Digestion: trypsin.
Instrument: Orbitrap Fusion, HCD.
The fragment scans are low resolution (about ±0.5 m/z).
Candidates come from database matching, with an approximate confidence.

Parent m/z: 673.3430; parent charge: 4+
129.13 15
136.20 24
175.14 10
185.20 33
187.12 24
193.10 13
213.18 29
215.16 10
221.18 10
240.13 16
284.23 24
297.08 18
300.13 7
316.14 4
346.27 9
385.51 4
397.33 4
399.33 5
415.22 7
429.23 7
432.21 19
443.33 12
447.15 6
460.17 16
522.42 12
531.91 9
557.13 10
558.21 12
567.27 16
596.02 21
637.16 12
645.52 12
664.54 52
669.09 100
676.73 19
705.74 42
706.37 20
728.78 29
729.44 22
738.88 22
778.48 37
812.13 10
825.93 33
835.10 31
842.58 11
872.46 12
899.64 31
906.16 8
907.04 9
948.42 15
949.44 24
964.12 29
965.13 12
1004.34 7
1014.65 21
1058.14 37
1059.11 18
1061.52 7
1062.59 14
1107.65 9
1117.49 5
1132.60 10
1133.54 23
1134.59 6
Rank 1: QQGYVSTEELVEHFSVSPQTIRR
P(correct): 99%
Modifications: none
Chemical formula: C117H184N34O39
Precursor mass error: -1.2 ppm
Bonds covered: 13 of 22
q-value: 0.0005
Observed mass: 2689.343 Da
Fragment annotation:
129.13 15 unassigned
136.20 24 imm(Y)
175.14 10 y1
185.20 33 unassigned
187.12 24 unassigned
193.10 13 unassigned
213.18 29 unassigned
215.16 10 unassigned
221.18 10 unassigned
240.13 16 b2-NH3
284.23 24 unassigned
297.08 18 b3-NH3
300.13 7 unassigned
316.14 4 unassigned
346.27 9 unassigned
385.51 4 unassigned
397.33 4 unassigned
399.33 5 unassigned
415.22 7 unassigned
429.23 7 y7(2+)
432.21 19 unassigned
443.33 12 unassigned
447.15 6 b8(2+)
460.17 16 b4-NH3
522.42 12 y9(2+)
531.91 9 unassigned
557.13 10 y14(3+)
558.21 12 b5-H2O
567.27 16 unassigned
596.02 21 y10(2+)
637.16 12 unassigned
645.52 12 unassigned
664.54 52 y11(2+)
669.09 100 parent-H2O(4+)
676.73 19 unassigned
705.74 42 y18(3+)
706.37 20 unassigned
728.78 29 y12(2+)
729.44 22 unassigned
738.88 22 y19(3+)
778.48 37 y13(2+)
812.13 10 unassigned
825.93 33 y14-H2O(2+)
835.10 31 y14(2+)
842.58 11 unassigned
872.46 12 unassigned
899.64 31 y15(2+)
906.16 8 unassigned
907.04 9 unassigned
948.42 15 unassigned
949.44 24 unassigned
964.12 29 y16(2+)
965.13 12 unassigned
1004.34 7 b9-H2O
1014.65 21 y17(2+)
1058.14 37 y18(2+)
1059.11 18 unassigned
1061.52 7 unassigned
1062.59 14 unassigned
1107.65 9 y19(2+)
1117.49 5 b10-H2O
1132.60 10 unassigned
1133.54 23 unassigned
1134.59 6 unassigned